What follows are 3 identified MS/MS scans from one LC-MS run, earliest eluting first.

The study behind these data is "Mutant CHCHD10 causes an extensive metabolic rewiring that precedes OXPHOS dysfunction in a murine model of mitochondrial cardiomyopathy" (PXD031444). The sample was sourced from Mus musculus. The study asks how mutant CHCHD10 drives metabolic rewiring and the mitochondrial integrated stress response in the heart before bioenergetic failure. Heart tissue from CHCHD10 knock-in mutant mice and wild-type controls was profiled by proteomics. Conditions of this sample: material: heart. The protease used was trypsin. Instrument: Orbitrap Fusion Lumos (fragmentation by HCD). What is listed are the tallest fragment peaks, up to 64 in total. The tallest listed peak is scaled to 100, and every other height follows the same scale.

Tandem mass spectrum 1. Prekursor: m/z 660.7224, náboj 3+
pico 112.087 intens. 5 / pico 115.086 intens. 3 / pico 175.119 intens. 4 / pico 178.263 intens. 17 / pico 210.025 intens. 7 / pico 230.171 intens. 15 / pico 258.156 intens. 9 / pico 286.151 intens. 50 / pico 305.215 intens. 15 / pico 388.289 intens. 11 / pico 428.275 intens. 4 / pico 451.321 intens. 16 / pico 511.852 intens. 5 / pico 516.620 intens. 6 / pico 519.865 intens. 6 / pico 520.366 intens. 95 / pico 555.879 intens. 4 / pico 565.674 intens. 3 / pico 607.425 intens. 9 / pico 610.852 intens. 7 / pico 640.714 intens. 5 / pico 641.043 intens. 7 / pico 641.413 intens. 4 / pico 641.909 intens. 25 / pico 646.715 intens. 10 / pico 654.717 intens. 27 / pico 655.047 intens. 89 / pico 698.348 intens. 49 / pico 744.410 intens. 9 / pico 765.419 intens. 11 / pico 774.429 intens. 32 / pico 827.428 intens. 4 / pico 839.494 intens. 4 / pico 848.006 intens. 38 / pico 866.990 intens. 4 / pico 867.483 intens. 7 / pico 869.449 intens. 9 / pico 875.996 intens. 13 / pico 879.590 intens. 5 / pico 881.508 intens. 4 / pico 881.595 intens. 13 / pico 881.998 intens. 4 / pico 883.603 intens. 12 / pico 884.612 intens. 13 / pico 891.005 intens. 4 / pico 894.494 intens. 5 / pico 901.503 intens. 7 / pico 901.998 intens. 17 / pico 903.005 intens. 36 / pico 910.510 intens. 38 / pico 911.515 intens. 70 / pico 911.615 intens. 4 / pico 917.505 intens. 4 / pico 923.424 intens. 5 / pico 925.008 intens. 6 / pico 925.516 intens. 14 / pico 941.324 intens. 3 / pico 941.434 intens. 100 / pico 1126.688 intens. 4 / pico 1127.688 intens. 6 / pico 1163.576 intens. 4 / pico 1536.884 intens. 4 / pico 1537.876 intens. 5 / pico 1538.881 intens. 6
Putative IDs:
1. (ac)-SRPLSDQDK(tmtpro)RK(tmtpro) [98%]
Peak labels:
pico 112.087 intens. 5 (imm. R-NH3) / pico 115.086 intens. 3 (?) / pico 175.119 intens. 4 (?) / pico 178.263 intens. 17 (?) / pico 210.025 intens. 7 (?) / pico 230.171 intens. 15 (?) / pico 258.156 intens. 9 (a2+) / pico 286.151 intens. 50 (b2+) / pico 305.215 intens. 15 (intact tag) / pico 388.289 intens. 11 (?) / pico 428.275 intens. 4 (?) / pico 451.321 intens. 16 (y1+) / pico 511.852 intens. 5 (y3-NH3++) / pico 516.620 intens. 6 (?) / pico 519.865 intens. 6 (?) / pico 520.366 intens. 95 (y3++) / pico 555.879 intens. 4 (?) / pico 565.674 intens. 3 (y9+++) / pico 607.425 intens. 9 (y2+) / pico 610.852 intens. 7 (?) / pico 640.714 intens. 5 (?) / pico 641.043 intens. 7 (?) / pico 641.413 intens. 4 (?) / pico 641.909 intens. 25 (y5++) / pico 646.715 intens. 10 (?) / pico 654.717 intens. 27 (prec-H2O+++) / pico 655.047 intens. 89 (prec-NH3+++) / pico 698.348 intens. 49 (b6+) / pico 744.410 intens. 9 (?) / pico 765.419 intens. 11 (b10++) / pico 774.429 intens. 32 (?) / pico 827.428 intens. 4 (?) / pico 839.494 intens. 4 (y9-NH3++) / pico 848.006 intens. 38 (y9++) / pico 866.990 intens. 4 (?) / pico 867.483 intens. 7 (?) / pico 869.449 intens. 9 (?) / pico 875.996 intens. 13 (?) / pico 879.590 intens. 5 (?) / pico 881.508 intens. 4 (?) / pico 881.595 intens. 13 (?) / pico 881.998 intens. 4 (?) / pico 883.603 intens. 12 (?) / pico 884.612 intens. 13 (?) / pico 891.005 intens. 4 (?) / pico 894.494 intens. 5 (?) / pico 901.503 intens. 7 (?) / pico 901.998 intens. 17 (?) / pico 903.005 intens. 36 (?) / pico 910.510 intens. 38 (?) / pico 911.515 intens. 70 (?) / pico 911.615 intens. 4 (?) / pico 917.505 intens. 4 (?) / pico 923.424 intens. 5 (b8-H2O+) / pico 925.008 intens. 6 (?) / pico 925.516 intens. 14 (?) / pico 941.324 intens. 3 (?) / pico 941.434 intens. 100 (b8+) / pico 1126.688 intens. 4 (?) / pico 1127.688 intens. 6 (?) / pico 1163.576 intens. 4 (?) / pico 1536.884 intens. 4 (?) / pico 1537.876 intens. 5 (?) / pico 1538.881 intens. 6 (?)

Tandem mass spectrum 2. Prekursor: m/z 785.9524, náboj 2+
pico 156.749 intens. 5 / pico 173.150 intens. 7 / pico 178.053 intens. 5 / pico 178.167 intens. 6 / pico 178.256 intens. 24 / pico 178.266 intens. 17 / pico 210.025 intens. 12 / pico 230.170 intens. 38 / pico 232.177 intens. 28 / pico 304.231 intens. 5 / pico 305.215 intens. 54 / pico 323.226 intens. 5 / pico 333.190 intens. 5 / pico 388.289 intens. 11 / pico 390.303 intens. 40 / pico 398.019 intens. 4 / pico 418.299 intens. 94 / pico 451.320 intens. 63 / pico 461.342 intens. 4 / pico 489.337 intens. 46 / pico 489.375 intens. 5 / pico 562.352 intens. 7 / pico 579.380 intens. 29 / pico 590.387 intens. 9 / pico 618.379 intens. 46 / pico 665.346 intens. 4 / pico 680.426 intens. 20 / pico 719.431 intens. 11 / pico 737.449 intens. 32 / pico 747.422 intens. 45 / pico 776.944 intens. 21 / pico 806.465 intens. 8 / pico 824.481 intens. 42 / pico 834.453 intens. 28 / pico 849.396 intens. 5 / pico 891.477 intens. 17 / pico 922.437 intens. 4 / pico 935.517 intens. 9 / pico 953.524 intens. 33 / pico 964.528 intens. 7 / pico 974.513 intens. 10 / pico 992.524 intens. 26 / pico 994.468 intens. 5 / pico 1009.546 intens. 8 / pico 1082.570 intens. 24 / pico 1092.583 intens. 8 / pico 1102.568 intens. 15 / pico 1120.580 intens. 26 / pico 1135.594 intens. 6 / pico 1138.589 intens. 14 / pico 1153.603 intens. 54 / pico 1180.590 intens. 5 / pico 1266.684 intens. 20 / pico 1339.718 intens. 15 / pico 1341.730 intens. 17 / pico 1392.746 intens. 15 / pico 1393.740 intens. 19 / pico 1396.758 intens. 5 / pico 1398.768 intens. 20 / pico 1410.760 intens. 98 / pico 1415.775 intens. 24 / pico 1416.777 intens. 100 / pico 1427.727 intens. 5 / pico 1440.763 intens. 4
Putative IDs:
1. (tmtpro)-LAEESGTQK(tmtpro) [99%]
Peak labels:
pico 156.749 intens. 5 (?) / pico 173.150 intens. 7 (?) / pico 178.053 intens. 5 (?) / pico 178.167 intens. 6 (?) / pico 178.256 intens. 24 (?) / pico 178.266 intens. 17 (?) / pico 210.025 intens. 12 (?) / pico 230.170 intens. 38 (?) / pico 232.177 intens. 28 (?) / pico 304.231 intens. 5 (?) / pico 305.215 intens. 54 (intact tag) / pico 323.226 intens. 5 (?) / pico 333.190 intens. 5 (?) / pico 388.289 intens. 11 (?) / pico 390.303 intens. 40 (a1+) / pico 398.019 intens. 4 (?) / pico 418.299 intens. 94 (b1+) / pico 451.320 intens. 63 (y1+) / pico 461.342 intens. 4 (a2+) / pico 489.337 intens. 46 (b2+) / pico 489.375 intens. 5 (?) / pico 562.352 intens. 7 (y2-NH3+) / pico 579.380 intens. 29 (y2+) / pico 590.387 intens. 9 (a3+) / pico 618.379 intens. 46 (b3+) / pico 665.346 intens. 4 (?) / pico 680.426 intens. 20 (y3+) / pico 719.431 intens. 11 (y4-H2O+) / pico 737.449 intens. 32 (y4+) / pico 747.422 intens. 45 (b4+) / pico 776.944 intens. 21 (prec-H2O++) / pico 806.465 intens. 8 (y5-H2O+) / pico 824.481 intens. 42 (y5+) / pico 834.453 intens. 28 (b5+) / pico 849.396 intens. 5 (?) / pico 891.477 intens. 17 (b6+) / pico 922.437 intens. 4 (?) / pico 935.517 intens. 9 (y6-H2O+) / pico 953.524 intens. 33 (y6+) / pico 964.528 intens. 7 (a7+) / pico 974.513 intens. 10 (b7-H2O+) / pico 992.524 intens. 26 (b7+) / pico 994.468 intens. 5 (?) / pico 1009.546 intens. 8 (?) / pico 1082.570 intens. 24 (y7+) / pico 1092.583 intens. 8 (a8+) / pico 1102.568 intens. 15 (b8-H2O+) / pico 1120.580 intens. 26 (b8+) / pico 1135.594 intens. 6 (y8-H2O+) / pico 1138.589 intens. 14 (?) / pico 1153.603 intens. 54 (y8+) / pico 1180.590 intens. 5 (?) / pico 1266.684 intens. 20 (?) / pico 1339.718 intens. 15 (?) / pico 1341.730 intens. 17 (?) / pico 1392.746 intens. 15 (?) / pico 1393.740 intens. 19 (?) / pico 1396.758 intens. 5 (?) / pico 1398.768 intens. 20 (?) / pico 1410.760 intens. 98 (?) / pico 1415.775 intens. 24 (?) / pico 1416.777 intens. 100 (?) / pico 1427.727 intens. 5 (?) / pico 1440.763 intens. 4 (?)

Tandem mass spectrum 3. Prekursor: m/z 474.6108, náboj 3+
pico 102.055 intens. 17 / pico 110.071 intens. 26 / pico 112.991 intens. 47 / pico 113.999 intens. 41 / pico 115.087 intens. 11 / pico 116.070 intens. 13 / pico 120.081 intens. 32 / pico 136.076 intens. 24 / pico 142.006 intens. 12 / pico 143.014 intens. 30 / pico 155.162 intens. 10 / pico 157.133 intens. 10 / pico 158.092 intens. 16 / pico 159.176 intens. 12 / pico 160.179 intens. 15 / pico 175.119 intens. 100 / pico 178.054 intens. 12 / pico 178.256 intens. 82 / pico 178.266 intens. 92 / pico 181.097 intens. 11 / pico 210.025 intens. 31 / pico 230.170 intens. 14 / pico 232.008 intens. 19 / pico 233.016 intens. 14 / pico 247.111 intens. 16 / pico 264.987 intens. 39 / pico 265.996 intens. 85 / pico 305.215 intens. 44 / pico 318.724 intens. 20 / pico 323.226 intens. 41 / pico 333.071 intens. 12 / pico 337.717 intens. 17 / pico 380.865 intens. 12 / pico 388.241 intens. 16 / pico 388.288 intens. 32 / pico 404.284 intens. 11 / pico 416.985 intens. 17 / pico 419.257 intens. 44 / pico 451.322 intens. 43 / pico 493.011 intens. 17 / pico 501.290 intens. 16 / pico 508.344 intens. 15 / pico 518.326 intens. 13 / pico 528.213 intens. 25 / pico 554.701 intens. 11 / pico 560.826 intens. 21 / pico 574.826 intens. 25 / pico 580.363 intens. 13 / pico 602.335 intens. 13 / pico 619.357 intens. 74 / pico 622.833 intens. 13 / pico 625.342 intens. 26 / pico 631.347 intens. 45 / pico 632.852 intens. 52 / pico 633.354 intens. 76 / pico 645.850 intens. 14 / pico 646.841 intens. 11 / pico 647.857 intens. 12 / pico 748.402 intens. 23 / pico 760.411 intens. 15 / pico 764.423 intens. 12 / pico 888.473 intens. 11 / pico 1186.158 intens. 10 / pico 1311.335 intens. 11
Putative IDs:
1. (tmtpro)-NVREPTFVR [99%]
Peak labels:
pico 102.055 intens. 17 (imm. E) / pico 110.071 intens. 26 (?) / pico 112.991 intens. 47 (?) / pico 113.999 intens. 41 (?) / pico 115.087 intens. 11 (?) / pico 116.070 intens. 13 (?) / pico 120.081 intens. 32 (imm. F) / pico 136.076 intens. 24 (?) / pico 142.006 intens. 12 (?) / pico 143.014 intens. 30 (?) / pico 155.162 intens. 10 (?) / pico 157.133 intens. 10 (?) / pico 158.092 intens. 16 (y1-NH3+) / pico 159.176 intens. 12 (?) / pico 160.179 intens. 15 (?) / pico 175.119 intens. 100 (y1+) / pico 178.054 intens. 12 (?) / pico 178.256 intens. 82 (?) / pico 178.266 intens. 92 (?) / pico 181.097 intens. 11 (?) / pico 210.025 intens. 31 (?) / pico 230.170 intens. 14 (?) / pico 232.008 intens. 19 (?) / pico 233.016 intens. 14 (?) / pico 247.111 intens. 16 (?) / pico 264.987 intens. 39 (?) / pico 265.996 intens. 85 (?) / pico 305.215 intens. 44 (intact tag) / pico 318.724 intens. 20 (?) / pico 323.226 intens. 41 (?) / pico 333.071 intens. 12 (?) / pico 337.717 intens. 17 (b3++) / pico 380.865 intens. 12 (?) / pico 388.241 intens. 16 (?) / pico 388.288 intens. 32 (?) / pico 404.284 intens. 11 (?) / pico 416.985 intens. 17 (?) / pico 419.257 intens. 44 (b1+) / pico 451.322 intens. 43 (?) / pico 493.011 intens. 17 (?) / pico 501.290 intens. 16 (b6++) / pico 508.344 intens. 15 (?) / pico 518.326 intens. 13 (b2+) / pico 528.213 intens. 25 (?) / pico 554.701 intens. 11 (?) / pico 560.826 intens. 21 (?) / pico 574.826 intens. 25 (b7++) / pico 580.363 intens. 13 (?) / pico 602.335 intens. 13 (y5-NH3+) / pico 619.357 intens. 74 (y5+) / pico 622.833 intens. 13 (?) / pico 625.342 intens. 26 (?) / pico 631.347 intens. 45 (?) / pico 632.852 intens. 52 (?) / pico 633.354 intens. 76 (?) / pico 645.850 intens. 14 (?) / pico 646.841 intens. 11 (?) / pico 647.857 intens. 12 (?) / pico 748.402 intens. 23 (y6+) / pico 760.411 intens. 15 (?) / pico 764.423 intens. 12 (?) / pico 888.473 intens. 11 (?) / pico 1186.158 intens. 10 (?) / pico 1311.335 intens. 11 (?)